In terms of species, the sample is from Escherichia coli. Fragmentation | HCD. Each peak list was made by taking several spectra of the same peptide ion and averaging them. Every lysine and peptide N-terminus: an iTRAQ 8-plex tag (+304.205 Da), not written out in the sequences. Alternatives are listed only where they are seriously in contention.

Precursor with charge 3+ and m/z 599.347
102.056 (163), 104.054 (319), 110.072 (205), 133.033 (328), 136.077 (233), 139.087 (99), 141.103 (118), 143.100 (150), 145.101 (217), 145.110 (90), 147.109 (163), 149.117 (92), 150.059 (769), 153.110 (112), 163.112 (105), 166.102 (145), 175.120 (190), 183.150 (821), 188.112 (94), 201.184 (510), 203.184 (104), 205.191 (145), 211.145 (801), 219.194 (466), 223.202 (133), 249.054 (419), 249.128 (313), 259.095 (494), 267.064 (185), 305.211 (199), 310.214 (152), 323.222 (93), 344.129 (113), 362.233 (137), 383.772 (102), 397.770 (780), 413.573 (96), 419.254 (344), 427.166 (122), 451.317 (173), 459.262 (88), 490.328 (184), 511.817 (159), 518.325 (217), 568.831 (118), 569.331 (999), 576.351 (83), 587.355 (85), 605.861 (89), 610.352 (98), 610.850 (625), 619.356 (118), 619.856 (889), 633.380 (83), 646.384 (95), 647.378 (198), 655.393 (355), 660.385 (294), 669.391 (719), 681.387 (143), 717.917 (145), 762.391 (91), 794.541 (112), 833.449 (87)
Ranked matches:
- GKPMDTVPLVM [confident]
Modified residues: only the fixed ones | Bonds covered: 9 of 10 | Protein: L-arabinose-binding periplasmic protein (araF, P02924) | Residues the ladder does not order: P3-M4
Peaks accounted for: 150.06 (y1); 249.13 (y2); 459.26 (y4); 362.23 (b1); 794.54 (b2); 397.77 (b2 2+); 511.82 (b4 2+); 569.33 (b5 2+); 619.86 (b6 2+); 669.39 (b7 2+); 717.92 (b8 2+); 610.85 (b6-H2O 2+); 660.39 (b7-H2O 2+); 310.21 (VPL internal); 344.13 (PMD internal); 104.05 (imm. M); 305.21 (cleaved tag)